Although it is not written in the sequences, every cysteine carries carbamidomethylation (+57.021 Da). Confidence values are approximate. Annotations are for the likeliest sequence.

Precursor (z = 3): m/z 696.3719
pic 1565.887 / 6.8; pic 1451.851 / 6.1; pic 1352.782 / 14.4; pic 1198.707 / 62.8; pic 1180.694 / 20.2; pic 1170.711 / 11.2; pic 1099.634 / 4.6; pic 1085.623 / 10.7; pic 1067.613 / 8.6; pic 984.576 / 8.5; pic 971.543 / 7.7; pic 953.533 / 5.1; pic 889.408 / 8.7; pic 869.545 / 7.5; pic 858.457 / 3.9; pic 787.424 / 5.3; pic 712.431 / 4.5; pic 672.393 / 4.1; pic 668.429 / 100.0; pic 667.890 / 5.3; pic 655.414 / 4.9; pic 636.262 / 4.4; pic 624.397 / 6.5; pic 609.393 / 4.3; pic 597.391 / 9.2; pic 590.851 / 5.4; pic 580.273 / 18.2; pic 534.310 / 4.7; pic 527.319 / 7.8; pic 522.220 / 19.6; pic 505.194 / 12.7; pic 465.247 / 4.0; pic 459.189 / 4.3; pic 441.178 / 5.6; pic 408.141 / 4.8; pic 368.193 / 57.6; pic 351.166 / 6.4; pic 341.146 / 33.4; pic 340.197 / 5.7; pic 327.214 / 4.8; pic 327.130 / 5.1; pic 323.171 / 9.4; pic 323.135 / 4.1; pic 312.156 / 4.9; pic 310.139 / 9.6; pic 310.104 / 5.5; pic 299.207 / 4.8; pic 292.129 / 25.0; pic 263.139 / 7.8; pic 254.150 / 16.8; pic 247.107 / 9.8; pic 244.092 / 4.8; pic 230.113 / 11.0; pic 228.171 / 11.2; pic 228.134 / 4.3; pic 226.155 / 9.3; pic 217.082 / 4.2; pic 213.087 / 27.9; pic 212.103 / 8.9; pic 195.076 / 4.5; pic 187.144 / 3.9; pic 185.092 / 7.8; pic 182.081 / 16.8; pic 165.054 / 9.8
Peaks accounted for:
y1+ +Y	182.081
y2+ +Q	310.139
y4+ +PD	522.220
y5+ +N	636.262
y8+ +PGV	889.408
b2+ +VK	228.171
b3+ +A	299.207
b5+ +LD	527.319
b6+ +K	655.414
b8+ +TL	869.545
b9+ +D	984.576
b10+ +T	1085.623
b11+ +L	1198.707
b13+ +PG	1352.782
b14+ +V	1451.851
b15+ +N	1565.887
y2-H2O+	292.129
y3-NH3+	408.141
y4-NH3+	505.194
b10-H2O+	1067.613
b10-H2O++	534.310
b11-H2O+	1180.694
b11-H2O++	590.851
b13-H2O++	667.890
a11+	1170.711
internal PGV	254.150
internal NPD	327.130
internal PDQ	341.146
internal PGVN	368.193
internal PGVNP	465.247
internal PGVNPD	580.273
Candidate: VKALDKTLDTLPGVNPDQY (firm)
Molecular formula: C93H151N23O31; Precursor mass error: -0.4 ppm; Share of listed intensity explained: 58%; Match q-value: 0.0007; Precursor neutral mass: 2086.094 Da; Residues whose order the peaks leave open: V1-K2, L4-D5, T7-L8, P12-G13, P16-D17

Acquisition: Sample origin: Caenorhabditis elegans. Experimental condition: strain: syp-4::ha(ie29); gfp::cosa-1(meIs8); genotype: HA-tagged SYP-4, GFP-tagged COSA-1; material: meiotic nuclei from germline; time: young adult (48 hours after L1); medium: peptone-enriched nematode growth medium with E. coli OP50; treatment: bait: anti-HA antibody (SYP-4::HA); extract: anti-HA immunoprecipitation, in-gel digestion. Enzyme used for proteolysis: chymotrypsin.